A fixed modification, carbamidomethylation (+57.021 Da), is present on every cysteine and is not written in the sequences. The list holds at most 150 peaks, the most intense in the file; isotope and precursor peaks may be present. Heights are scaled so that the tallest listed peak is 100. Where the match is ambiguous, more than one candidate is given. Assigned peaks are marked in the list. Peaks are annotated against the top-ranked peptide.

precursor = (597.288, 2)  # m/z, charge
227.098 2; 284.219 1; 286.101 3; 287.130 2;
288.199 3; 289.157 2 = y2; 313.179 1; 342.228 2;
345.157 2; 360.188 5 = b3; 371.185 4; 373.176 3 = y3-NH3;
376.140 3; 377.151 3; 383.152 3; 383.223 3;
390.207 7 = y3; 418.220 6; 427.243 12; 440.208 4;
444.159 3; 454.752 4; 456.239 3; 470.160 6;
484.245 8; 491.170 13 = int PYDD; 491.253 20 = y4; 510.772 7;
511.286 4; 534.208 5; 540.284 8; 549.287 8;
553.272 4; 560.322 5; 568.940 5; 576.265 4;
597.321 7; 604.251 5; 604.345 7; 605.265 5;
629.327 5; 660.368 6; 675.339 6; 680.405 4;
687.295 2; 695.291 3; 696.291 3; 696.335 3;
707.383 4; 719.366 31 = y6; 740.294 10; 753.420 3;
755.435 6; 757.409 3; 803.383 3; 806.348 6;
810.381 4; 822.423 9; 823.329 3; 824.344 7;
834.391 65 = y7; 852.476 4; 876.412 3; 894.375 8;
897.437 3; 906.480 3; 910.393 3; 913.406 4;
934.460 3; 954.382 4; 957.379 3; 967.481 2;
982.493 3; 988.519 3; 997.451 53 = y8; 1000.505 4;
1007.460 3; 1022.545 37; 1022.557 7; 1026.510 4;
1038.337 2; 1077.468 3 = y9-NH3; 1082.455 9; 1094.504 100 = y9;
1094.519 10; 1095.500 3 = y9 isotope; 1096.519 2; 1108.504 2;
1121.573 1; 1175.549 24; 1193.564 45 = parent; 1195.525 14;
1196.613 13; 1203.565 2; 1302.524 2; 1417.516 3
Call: VPYDDITTNR (prob. 0.99)
Elemental formula: C51H80N14O19; Theoretical neutral mass: 1192.5724 Da; Matched intensity: 45%; Backbone bonds with an ion: 7 of 9; Protein's organism: Mus musculus; Precursor neutral mass: 1192.561 Da; Order taken from the database: D5-I6, N9-R10

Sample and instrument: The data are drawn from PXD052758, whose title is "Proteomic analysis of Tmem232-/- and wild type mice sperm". Organism(s): Mus musculus. The sample: material: sperm from caudal epididymis; time: 8 weeks old; multiplexed genotypes: Tmem232 knockout and wild type. The protease used was trypsin. Run on timsTOF Pro. Fragment m/z values are singly charged equivalents where a charge could be assigned, and as recorded otherwise.